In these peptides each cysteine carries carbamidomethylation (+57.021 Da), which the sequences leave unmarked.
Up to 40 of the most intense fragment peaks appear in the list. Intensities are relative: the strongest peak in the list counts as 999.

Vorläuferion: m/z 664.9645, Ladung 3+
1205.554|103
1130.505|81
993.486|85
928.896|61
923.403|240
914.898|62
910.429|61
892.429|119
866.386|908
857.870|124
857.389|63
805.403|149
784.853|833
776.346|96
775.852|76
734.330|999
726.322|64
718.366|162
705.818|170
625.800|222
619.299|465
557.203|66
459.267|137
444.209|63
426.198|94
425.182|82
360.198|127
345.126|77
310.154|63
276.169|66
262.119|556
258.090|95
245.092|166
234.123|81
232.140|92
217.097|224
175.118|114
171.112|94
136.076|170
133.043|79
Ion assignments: y1 175.118, y2 232.140, y3 360.198, y4 459.267, y5 619.299, y5^2+ 310.154, y6 718.366, y7 805.403, y8 892.429, y9 993.486, y11 1205.554, b2 171.112, b5 444.209, b5-18 426.198, int(PCSPD) 557.203, imm. C(cam) 133.043
Best hit: VADGTPCSPDTSSVCVQGR (0.99)
Formula: C78H129N25O32S2
Calculated monoisotopic mass: 1991.8677 Da
Error: +2.0 ppm
Bonds covered: 12 of 18
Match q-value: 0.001
Order not fixed by the main ion series: V1-A2, D3-T5, P6-S8, P9-D10

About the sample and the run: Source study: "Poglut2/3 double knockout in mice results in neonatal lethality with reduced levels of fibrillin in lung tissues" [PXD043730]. Species: Mus musculus. Enzyme: trypsin. Measured on Q Exactive (HCD).